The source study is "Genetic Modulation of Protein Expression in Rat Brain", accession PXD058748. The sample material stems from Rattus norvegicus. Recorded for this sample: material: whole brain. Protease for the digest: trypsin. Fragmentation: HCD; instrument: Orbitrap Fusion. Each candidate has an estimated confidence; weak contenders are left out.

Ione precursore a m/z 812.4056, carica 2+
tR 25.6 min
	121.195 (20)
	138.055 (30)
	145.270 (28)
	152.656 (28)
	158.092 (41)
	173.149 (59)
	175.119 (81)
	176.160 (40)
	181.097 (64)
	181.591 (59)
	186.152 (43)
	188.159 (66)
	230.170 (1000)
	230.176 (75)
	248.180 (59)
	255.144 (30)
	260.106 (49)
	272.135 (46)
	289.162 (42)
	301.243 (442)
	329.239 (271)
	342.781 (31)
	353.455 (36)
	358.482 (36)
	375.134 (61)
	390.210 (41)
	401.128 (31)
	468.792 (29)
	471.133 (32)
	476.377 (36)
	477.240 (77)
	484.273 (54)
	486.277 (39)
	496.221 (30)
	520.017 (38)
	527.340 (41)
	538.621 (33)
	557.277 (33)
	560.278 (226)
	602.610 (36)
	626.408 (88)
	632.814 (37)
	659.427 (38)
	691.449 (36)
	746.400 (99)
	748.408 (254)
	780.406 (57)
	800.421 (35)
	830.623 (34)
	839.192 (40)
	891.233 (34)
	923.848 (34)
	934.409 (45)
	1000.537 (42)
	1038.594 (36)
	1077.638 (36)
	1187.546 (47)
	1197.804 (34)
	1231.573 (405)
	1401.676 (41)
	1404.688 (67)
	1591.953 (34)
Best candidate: (+229.16)-VPTVC(+57.02)VDM(+15.99)STNR (99%)
Mods: a TMT 6/10/11-plex tag on the N-terminus, carbamidomethylation on C5 and oxidation on M8
Formula: C63[13C]4H115N18[15N]O23S2
Monoisotopic mass: 1622.7959 Da
Mass error: +0.4 ppm
Protein: Serine/threonine-protein kinase A-Raf (Araf, P14056)
Organism: Rattus norvegicus
Assignments:
	121.195 (20) n/a
	138.055 (30) n/a
	145.270 (28) n/a
	152.656 (28) n/a
	158.092 (41) y1-NH3
	173.149 (59) n/a
	175.119 (81) y1
	176.160 (40) n/a
	181.097 (64) n/a
	181.591 (59) n/a
	186.152 (43) n/a
	188.159 (66) n/a
	230.170 (1000) tag ion
	230.176 (75) n/a
	248.180 (59) n/a
	255.144 (30) n/a
	260.106 (49) n/a
	272.135 (46) y2-NH3
	289.162 (42) y2
	301.243 (442) a1
	329.239 (271) b1
	342.781 (31) n/a
	353.455 (36) n/a
	358.482 (36) n/a
	375.134 (61) int. C(+57.02)VD
	390.210 (41) y3
	401.128 (31) n/a
	468.792 (29) n/a
	471.133 (32) n/a
	476.377 (36) n/a
	477.240 (77) y4
	484.273 (54) n/a
	486.277 (39) n/a
	496.221 (30) n/a
	520.017 (38) n/a
	527.340 (41) b3
	538.621 (33) n/a
	557.277 (33) int. PTVC(+57.02)V
	560.278 (226) y5-CH4SO
	602.610 (36) n/a
	626.408 (88) b4
	632.814 (37) n/a
	659.427 (38) n/a
	691.449 (36) n/a
	746.400 (99) n/a
	748.408 (254) n/a
	780.406 (57) prec-CH4SO²⁺
	800.421 (35) n/a
	830.623 (34) n/a
	839.192 (40) n/a
	891.233 (34) n/a
	923.848 (34) n/a
	934.409 (45) y8-CH4SO
	1000.537 (42) b7
	1038.594 (36) n/a
	1077.638 (36) n/a
	1187.546 (47) n/a
	1197.804 (34) n/a
	1231.573 (405) y11-CH4SO
	1401.676 (41) n/a
	1404.688 (67) n/a
	1591.953 (34) n/a